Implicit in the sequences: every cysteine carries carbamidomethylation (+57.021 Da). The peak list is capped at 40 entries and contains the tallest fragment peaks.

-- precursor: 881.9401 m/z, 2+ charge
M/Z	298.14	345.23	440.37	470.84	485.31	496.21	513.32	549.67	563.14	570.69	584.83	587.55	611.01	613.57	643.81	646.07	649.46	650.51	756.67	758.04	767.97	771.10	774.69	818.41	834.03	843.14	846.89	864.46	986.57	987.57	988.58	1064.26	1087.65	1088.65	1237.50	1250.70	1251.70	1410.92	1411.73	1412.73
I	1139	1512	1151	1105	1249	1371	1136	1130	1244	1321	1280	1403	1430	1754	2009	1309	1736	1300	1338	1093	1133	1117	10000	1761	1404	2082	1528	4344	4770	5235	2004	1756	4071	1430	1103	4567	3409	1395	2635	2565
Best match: NTHCYTPNAVFIVAR
ID confidence: 0.99
Molecular formula: C78H119N23O22S
Monoisotopic mass: 1761.8621 Da
Error: +2.0 ppm
Residues the ladder does not order: N1-T2, H3-C4, P7-I12, V13-R15
Labelled peaks: y3 345.23; y4-H2O 440.37; a4 485.31; b4-NH3 496.21; b4 513.32; y13++ 774.69; y9 986.57; y10 1087.65; y10 iso1 1088.65; y11 1250.70; y11 iso1 1251.70

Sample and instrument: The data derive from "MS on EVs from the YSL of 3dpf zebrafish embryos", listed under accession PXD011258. The sample comes from Danio rerio. Embryos dissociated with collagenase I; exosomes isolated from supernatant by ultracentrifugation; GFP-trap enrichment; nanoLC C18 100 min gradient on Orbitrap Fusion, HCD with ion trap MS2. Conditions of this sample: material: extracellular vesicles. Proteins were proteolysed with trypsin. Precursors were fragmented using HCD; instrument: LTQ Orbitrap. MS2 resolution: low (0.5 m/z tolerance).